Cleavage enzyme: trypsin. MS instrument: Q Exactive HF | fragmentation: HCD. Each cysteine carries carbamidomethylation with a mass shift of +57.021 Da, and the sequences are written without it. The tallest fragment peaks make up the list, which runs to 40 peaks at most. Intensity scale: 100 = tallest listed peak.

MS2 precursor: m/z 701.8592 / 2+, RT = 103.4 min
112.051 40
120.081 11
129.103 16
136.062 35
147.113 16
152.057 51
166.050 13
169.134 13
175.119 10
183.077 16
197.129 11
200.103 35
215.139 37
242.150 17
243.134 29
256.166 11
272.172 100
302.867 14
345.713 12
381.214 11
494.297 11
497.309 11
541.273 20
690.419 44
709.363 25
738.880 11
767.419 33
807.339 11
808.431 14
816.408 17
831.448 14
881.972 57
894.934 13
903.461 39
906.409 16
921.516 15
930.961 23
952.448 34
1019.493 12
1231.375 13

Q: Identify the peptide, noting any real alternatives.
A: AALQLVVS(+79.97)PGDPR
Probability: 99%

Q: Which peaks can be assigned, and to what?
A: 175.119 (y1), 272.172 (y2), 541.273 (y5), 807.339 (y7), 906.409 (y8), 1019.493 (y9), 256.166 (b3), 497.309 (b5), 709.363 (y7-H3PO4), 808.431 (y8-H3PO4), 921.516 (y9-H3PO4)